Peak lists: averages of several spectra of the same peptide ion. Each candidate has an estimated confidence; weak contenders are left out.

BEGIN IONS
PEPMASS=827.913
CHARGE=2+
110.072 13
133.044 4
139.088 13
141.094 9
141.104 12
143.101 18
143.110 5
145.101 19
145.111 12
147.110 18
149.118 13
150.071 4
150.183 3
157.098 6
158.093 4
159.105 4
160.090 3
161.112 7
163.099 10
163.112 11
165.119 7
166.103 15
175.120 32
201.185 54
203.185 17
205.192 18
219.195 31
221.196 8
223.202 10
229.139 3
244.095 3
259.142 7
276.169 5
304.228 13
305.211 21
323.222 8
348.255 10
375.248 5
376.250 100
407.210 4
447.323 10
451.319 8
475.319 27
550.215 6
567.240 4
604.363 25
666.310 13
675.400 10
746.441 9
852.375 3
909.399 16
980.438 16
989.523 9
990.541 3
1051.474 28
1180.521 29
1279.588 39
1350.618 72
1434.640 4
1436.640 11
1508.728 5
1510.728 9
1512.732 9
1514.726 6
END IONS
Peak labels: 133.044 -> imm. C(cam); 158.093 -> y1-NH3; 175.120 -> y1; 244.095 -> int(GGE); 259.142 -> y2-NH3; 276.169 -> y2; 305.211 -> intact tag; 348.255 -> a1; 376.250 -> b1; 407.210 -> y3; 447.323 -> a2; 475.319 -> b2; 550.215 -> y4-NH3; 567.240 -> y4; 604.363 -> b3; 666.310 -> y5; 675.400 -> b4; 746.441 -> b5; 852.375 -> y7; 909.399 -> y8; 980.438 -> y9; 989.523 -> b8; 990.541 -> b8+i; 1051.474 -> y10; 1180.521 -> y11; 1279.588 -> y12
Peptide: (+304.21)-AVEAAGGEVC(+57.02)MTR [0.99]
Mods: an iTRAQ 8-plex tag on the N-terminus and carbamidomethylation on C10; Chemical formula: C60[13C]7H115N20[15N]O23S2; Theoretical neutral mass: 1653.8121 Da; Cleavages seen: 11 of 12; Stretches of unproven order: G7-E8

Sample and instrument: Origin (species): Escherichia coli. MS/MS fragmentation: HCD.